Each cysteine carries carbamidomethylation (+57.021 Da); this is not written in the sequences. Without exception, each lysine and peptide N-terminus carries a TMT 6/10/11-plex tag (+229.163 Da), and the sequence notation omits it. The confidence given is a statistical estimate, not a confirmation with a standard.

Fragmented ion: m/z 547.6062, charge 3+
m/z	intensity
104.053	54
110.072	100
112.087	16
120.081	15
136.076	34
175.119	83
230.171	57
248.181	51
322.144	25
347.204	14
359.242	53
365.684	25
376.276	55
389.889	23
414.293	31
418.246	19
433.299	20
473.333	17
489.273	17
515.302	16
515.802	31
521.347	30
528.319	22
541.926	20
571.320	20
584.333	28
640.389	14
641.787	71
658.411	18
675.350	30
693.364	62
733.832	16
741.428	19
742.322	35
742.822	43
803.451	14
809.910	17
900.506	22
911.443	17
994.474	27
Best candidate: no reliable match

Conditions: Material from Rattus norvegicus was analysed. Sample details: material: adenohypophysis; multiplexed conditions: negative control and GnRH (gonadorelin) treated. Proteolytic enzyme: trypsin. Peptides were fragmented with HCD and the spectra were recorded on Q Exactive HF.